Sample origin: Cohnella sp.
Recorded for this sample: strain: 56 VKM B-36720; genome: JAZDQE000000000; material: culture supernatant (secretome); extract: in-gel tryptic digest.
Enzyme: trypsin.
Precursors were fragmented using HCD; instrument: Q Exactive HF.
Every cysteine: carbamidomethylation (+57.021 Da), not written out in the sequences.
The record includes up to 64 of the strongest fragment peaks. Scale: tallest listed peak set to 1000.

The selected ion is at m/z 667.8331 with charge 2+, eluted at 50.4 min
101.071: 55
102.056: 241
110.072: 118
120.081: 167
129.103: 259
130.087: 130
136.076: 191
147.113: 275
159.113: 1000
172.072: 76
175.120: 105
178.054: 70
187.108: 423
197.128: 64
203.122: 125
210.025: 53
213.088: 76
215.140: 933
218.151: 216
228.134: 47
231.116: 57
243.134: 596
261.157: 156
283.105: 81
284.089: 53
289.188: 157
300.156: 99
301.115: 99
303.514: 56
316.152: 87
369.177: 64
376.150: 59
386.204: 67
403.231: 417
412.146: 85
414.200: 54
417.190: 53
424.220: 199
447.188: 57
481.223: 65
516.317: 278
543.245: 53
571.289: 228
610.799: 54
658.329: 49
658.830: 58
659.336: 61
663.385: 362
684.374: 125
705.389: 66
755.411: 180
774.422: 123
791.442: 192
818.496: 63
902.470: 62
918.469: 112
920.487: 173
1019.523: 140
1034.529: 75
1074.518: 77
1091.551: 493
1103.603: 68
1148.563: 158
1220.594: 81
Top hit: SVETYALFYNK (90%)
Chemical formula: C63H91N13O19; Intensity explained: 41%; Cleavages seen: 9 of 10; Measured neutral mass: 1333.652 Da; Residues whose order the peaks leave open: S1-V2
Identified fragments: 147.113 y1 | 261.157 y2 | 424.220 y3 | 571.289 y4 | 684.374 y5 | 755.411 y6 | 918.469 y7 | 1019.523 y8 | 1148.563 y9 | 187.108 b2 | 316.152 b3 | 1074.518 b9 | 129.103 y1-H2O | 130.087 y1-NH3 | 159.113 a2 | 658.830 p-H2O^2 | 102.056 Imm-E | 120.081 Imm-F | 136.076 Imm-Y | 659.336 p-H2O^2 M+1